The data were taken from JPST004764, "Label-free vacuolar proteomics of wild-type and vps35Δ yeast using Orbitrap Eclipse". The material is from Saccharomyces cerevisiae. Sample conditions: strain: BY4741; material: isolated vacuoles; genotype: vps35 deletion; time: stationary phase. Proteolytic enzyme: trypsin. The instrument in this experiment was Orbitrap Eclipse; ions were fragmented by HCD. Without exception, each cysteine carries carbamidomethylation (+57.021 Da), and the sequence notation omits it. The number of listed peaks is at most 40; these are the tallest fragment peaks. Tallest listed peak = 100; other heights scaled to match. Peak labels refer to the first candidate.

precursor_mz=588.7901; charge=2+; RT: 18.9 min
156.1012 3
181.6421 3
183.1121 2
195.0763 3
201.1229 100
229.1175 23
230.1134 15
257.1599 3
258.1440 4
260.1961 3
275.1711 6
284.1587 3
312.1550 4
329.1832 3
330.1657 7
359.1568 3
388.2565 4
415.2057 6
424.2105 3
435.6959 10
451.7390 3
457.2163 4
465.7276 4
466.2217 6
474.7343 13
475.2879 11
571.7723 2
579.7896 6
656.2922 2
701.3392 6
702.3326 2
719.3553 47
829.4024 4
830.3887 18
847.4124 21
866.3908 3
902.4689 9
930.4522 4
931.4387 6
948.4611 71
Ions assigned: 275.1711 [y2 +QK], 388.2565 [y3 +L], 475.2879 [y4 +S], 719.3553 [y6 +ED], 847.4124 [y7 +Q], 424.2105 [y7++], 948.4611 [y8 +T], 474.7343 [y8++], 229.1175 [b2 +DI], 330.1657 [b3 +T], 257.1599 [y2-H2O], 258.1440 [y2-NH3], 701.3392 [y6-H2O], 702.3326 [y6-NH3], 829.4024 [y7-H2O], 830.3887 [y7-NH3], 415.2057 [y7-H2O++], 930.4522 [y8-H2O], 931.4387 [y8-NH3], 465.7276 [y8-H2O++], 466.2217 [y8-NH3++], 312.1550 [b3-H2O], 201.1229 [a2], 579.7896 [parent-H2O++], 230.1134 [internal-TQ], 329.1832 [internal-SLQ], 359.1568 [internal-TQE]
Call: DITQEDSLQK (99%)
PTMs: none; Error: -1.1 ppm; Share of listed intensity explained: 89%; Bond coverage: 6 of 9; From protein: GTP-binding protein YPT52 (YPT52, P36018); Residues: 92-101; Precursor neutral mass: 1175.566 Da; Cleavage: one end was not made by the enzyme; Order taken from the database: D1-I2, E5-D6, Q9-K10